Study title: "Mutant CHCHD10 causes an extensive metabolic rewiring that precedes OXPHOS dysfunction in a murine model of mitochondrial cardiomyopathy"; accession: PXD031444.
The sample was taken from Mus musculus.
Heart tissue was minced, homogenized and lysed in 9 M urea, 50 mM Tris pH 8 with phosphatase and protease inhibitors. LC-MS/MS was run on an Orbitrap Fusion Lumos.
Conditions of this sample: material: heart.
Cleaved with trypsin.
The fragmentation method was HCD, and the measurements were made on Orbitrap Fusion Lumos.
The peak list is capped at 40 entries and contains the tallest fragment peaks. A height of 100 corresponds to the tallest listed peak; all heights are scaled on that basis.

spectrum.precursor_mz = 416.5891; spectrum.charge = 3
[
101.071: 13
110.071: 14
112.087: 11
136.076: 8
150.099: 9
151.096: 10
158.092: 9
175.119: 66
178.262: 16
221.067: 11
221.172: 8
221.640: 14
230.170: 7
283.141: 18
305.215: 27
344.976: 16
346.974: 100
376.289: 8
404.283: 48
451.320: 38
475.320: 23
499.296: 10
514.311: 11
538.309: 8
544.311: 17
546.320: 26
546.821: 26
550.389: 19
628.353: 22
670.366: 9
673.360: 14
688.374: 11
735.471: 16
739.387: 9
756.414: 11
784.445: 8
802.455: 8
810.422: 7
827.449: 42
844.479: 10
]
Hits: {"[TMTpro]-VAQNSIRR": 0.90}
PTMs: a TMTpro tag on the N-terminus | Molecular formula: C46[13C]7H95N17[15N]2O15 | Monoisotopic mass: 1246.7431 Da | Error: +1.9 ppm | Intensity explained: 40% | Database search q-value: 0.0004 | Source protein: Iron-sulfur clusters transporter ABCB7, mitochondrial (Abcb7, Q61102) | Species: Mus musculus
Peak annotations: 175.119 y1; 844.479 y7; 404.283 b1; 475.320 b2; 158.092 y1-NH3; 514.311 y4-NH3; 628.353 y5-NH3; 756.414 y6-NH3; 827.449 y7-NH3; 376.289 a1; 101.071 Q immonium; 112.087 R-NH3 immonium; 305.215 tag ion